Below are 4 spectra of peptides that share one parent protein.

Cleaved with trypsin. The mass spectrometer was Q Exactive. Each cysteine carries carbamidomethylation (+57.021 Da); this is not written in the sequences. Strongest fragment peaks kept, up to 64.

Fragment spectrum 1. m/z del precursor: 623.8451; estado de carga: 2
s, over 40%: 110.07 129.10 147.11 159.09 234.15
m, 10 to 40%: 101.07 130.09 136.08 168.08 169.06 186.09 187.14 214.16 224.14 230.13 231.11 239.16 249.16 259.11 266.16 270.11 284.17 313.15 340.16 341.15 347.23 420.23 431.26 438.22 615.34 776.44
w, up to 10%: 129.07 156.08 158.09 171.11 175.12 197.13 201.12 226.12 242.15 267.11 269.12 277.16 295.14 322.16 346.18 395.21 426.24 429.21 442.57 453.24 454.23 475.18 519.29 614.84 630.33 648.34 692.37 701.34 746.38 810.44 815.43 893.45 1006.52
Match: QGTAIKEVWSK, probability 0.99
Ions assigned: 129.10 is y_1-H2O, 159.09 is Imm-W, 147.11 is y_1, 234.15 is y_2, 130.09 is y_1-NH3, 776.44 is y_6, 341.15 is b_4-NH3, 420.23 is y_3, 101.07 is a_1, 186.09 is b_2, 615.34 is prec-NH3^2, 168.08 is b_2-H2O, 169.06 is b_2-NH3, 270.11 is b_3-NH3, 340.16 is b_4-H2O, 158.09 is a_2, 269.12 is b_3-H2O, 810.44 is b_8-NH3, 630.33 is y_5-H2O, 648.34 is y_5, 453.24 is b_5-H2O, 454.23 is b_5-NH3, 519.29 is y_4, 614.84 is prec-H2O^2

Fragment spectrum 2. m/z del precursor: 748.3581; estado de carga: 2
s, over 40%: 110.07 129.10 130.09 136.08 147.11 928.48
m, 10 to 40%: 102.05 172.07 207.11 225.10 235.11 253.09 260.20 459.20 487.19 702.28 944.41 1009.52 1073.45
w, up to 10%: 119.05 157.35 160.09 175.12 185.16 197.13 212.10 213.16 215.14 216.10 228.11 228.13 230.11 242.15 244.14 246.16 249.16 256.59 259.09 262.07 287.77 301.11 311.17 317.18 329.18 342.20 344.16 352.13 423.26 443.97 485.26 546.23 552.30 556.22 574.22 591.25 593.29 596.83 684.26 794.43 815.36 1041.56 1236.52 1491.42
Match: YADHSQLEEYLK, probability 0.99
Ions assigned: 136.08 is Imm-Y, 110.07 is Imm-H, 147.11 is y_1, 129.10 is y_1-H2O, 130.09 is y_1-NH3, 207.11 is a_2, 1009.52 is y_8, 1073.45 is b_9, 102.05 is Imm-E, 225.10 is HS internal, 260.20 is y_2, 253.09 is DH internal, 459.20 is a_4, 235.11 is b_2, 944.41 is b_8, 487.19 is b_4, 702.28 is b_6, 259.09 is EE internal, 423.26 is y_3, 815.36 is b_7, 552.30 is y_4, 1236.52 is b_10, 574.22 is b_5, 329.18 is SQL internal, 794.43 is y_6, 311.17 is SQL-H2O internal, 216.10 is SQ internal, 684.26 is b_6-H2O, 546.23 is a_5, 242.15 is QL internal, 556.22 is b_5-H2O

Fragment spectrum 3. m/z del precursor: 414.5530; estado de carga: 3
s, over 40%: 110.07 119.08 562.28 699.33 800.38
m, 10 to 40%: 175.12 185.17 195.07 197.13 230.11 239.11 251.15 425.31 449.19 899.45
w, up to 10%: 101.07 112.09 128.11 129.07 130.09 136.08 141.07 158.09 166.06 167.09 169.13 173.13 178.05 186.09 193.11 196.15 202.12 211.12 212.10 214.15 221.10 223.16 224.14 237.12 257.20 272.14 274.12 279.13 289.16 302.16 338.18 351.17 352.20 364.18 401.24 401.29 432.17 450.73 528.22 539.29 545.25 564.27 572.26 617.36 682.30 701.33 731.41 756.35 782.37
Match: TQIVTHLCNR, probability 0.99
Ions assigned: 699.33 is y_5, 562.28 is y_4, 800.38 is y_6, 110.07 is Imm-H, 449.19 is y_3, 239.11 is TH internal, 230.11 is b_2, 175.12 is y_1, 899.45 is y_7, 251.15 is HL internal, 101.07 is Imm-Q, 352.20 is THL internal, 272.14 is y_2-NH3, 432.17 is y_3-NH3, 223.16 is HL-CO internal, 212.10 is b_2-H2O, 289.16 is y_2, 112.09 is Imm-R-NH3, 158.09 is y_1-NH3, 211.12 is TH-CO internal, 545.25 is y_4-NH3, 338.18 is y_8^3, 782.37 is y_6-H2O, 202.12 is a_2, 221.10 is TH-H2O internal, 682.30 is y_5-NH3, 274.12 is LC internal

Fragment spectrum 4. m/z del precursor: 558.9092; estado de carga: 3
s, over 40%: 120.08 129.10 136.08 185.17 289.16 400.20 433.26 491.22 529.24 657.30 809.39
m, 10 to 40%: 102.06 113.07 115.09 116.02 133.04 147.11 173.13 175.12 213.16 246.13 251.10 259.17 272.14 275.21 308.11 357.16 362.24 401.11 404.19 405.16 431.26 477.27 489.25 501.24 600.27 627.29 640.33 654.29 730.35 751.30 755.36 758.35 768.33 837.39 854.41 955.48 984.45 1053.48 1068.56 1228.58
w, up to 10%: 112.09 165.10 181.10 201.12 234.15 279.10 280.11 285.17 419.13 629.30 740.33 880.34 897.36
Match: LVEECFENYSDNR, probability 0.99
Ions assigned: 120.08 is Imm-F, 136.08 is Imm-Y, 289.16 is y_2, 491.22 is y_4, 185.17 is a_2, 133.04 is Imm-C(cam), 102.06 is Imm-E, 768.33 is y_6, 654.29 is y_5, 751.30 is y_6-NH3, 272.14 is y_2-NH3, 213.16 is b_2, 175.12 is y_1, 404.19 is y_3, 880.34 is y_7-NH3, 112.09 is Imm-R-NH3
Probably mixed in: RQDEAGTPFCITVDYDSKK (4+), giving 147.11 is y_1, 275.21 is y_2, 285.17 is b_2, 362.24 is y_3, 400.20 is b_3, 477.27 is y_4, 529.24 is b_4, 600.27 is b_5, 640.33 is y_5, 657.30 is b_6, 755.36 is y_6, 758.35 is b_7, 955.48 is y_8, 1068.56 is y_9

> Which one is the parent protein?
Transcription elongation factor GreA (greA, A0A0B7GV08, Treponema phagedenis).

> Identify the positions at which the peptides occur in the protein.
TQIVTHLCNR (99-108), QGTAIKEVWSK (184-194), YADHSQLEEYLK (271-282), LVEECFENYSDNR (599-611).

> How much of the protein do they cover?
46 of 893 residues (5%).